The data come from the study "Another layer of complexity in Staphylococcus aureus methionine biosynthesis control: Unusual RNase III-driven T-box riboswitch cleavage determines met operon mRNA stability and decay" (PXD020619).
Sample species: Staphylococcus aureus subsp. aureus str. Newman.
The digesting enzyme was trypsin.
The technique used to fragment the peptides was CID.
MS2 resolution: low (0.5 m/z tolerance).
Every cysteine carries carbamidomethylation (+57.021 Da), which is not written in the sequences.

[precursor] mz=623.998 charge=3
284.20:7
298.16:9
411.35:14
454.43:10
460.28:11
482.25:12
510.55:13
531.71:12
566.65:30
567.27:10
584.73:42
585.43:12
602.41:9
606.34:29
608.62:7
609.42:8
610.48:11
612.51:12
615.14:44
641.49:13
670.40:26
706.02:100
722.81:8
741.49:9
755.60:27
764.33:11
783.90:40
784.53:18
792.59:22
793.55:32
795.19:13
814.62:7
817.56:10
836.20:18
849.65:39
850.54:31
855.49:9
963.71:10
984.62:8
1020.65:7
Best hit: GDMGVEIPPEK[+8.0142]VPMVQK[+8.0142] (strong, 90%)
Formula: C69[13C]12H136N16[15N]4O25S2
Explained intensity: 45%
Cleavages seen: 7 of 16
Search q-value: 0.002
Stretches of unproven order: G1-D2, P8-V12, P13-K17
Labelled peaks: 460.28 -> b5 | 566.65 -> y15+++ | 584.73 -> y10++ | 610.48 -> y5 | 641.49 -> y11++ | 670.40 -> b13-H2O++ | 706.02 -> y12++ | 755.60 -> y13++ | 783.90 -> y14++ | 849.65 -> y15++